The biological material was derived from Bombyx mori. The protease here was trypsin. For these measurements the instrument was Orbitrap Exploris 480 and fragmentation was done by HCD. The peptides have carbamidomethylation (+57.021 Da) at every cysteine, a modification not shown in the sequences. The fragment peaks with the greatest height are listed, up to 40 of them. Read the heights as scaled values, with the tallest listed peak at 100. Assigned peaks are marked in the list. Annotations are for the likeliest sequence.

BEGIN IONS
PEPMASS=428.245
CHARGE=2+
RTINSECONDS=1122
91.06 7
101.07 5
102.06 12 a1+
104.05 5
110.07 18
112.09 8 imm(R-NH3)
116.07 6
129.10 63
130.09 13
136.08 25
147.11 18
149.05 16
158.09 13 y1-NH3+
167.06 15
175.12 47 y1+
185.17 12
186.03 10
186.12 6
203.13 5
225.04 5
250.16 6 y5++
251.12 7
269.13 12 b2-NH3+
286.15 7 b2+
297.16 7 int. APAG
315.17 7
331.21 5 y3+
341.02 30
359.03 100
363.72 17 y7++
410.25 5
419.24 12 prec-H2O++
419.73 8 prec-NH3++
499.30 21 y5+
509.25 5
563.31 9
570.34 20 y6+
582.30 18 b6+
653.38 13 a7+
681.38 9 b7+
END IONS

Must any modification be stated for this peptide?
No, nothing to report.

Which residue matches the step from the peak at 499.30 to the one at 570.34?
Gap of 71.04 observed, consistent with residue mass 71.04 for alanine (A).

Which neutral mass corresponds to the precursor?
The calculation (m/z − 1.00728) × 2 returns 854.475 Da.

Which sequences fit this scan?
ERAPAGVR
Reliability: confident, 99%
Lower-ranked matches: nothing close

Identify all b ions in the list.
b2, b6 and b7.